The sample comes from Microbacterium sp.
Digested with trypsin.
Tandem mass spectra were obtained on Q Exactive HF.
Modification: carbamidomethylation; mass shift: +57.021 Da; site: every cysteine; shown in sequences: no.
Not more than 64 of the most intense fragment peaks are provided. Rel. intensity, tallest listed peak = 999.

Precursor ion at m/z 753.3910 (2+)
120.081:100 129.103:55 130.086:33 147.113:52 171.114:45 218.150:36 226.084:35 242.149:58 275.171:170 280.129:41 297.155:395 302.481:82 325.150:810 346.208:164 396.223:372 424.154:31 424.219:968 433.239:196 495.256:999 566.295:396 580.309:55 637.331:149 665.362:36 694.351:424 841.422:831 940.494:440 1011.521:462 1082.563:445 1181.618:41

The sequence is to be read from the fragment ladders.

The precursor, m/z 753.3910 with charge state 2+, has neutral mass 1504.767 Da.

Take water plus a proton (19.018) as the start and read the y series from the C-terminus:
y1 147.113: +128.095 = K
y2 218.150: +71.037 = A
y3 275.171: +57.021 = G
y4 346.208: +71.037 = A
y5 433.239: +87.031 = S
y6 580.309: +147.070 = F
y7 637.331: +57.022 = G
y8 694.351: +57.020 = G
y9 841.422: +147.071 = F
y10 940.494: +99.072 = V
y11 1011.521: +71.027 = A
y12 1082.563: +71.042 = A
The last y ion falls 423.21 short of MH+, which corresponds to residues left unassigned

We read the b series from the N-terminus, starting from a proton (1.007):
b 226.084: +225.077 = residues left unassigned
b 325.150: +99.066 = V
b 424.219: +99.069 = V
b 495.256: +71.037 = A
b 566.295: +71.039 = A
b 665.362: +99.067 = V

These singly charged ions give only part of the sequence: {225.077}VVAAVFGGFSAGAK.

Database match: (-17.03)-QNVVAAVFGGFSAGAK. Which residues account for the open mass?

(-17.03)-QN accounts for the 225.077 gap (calc. 225.075).
Peptide mass: 1504.767 Da (calculated).

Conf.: 0.99
Peak annotations: 147.113 = y1 | 218.150 = y2 | 275.171 = y3 | 346.208 = y4 | 433.239 = y5 | 580.309 = y6 | 637.331 = y7 | 694.351 = y8 | 841.422 = y9 | 940.494 = y10 | 1011.521 = y11 | 1082.563 = y12 | 226.084 = b2 | 325.150 = b3 | 424.219 = b4 | 495.256 = b5 | 566.295 = b6 | 665.362 = b7 | 129.103 = y1-H2O | 130.086 = y1-NH3 | 297.155 = a3 | 396.223 = a4 | 171.114 = internal-VA | 242.149 = internal-VAA | 120.081 = imm. F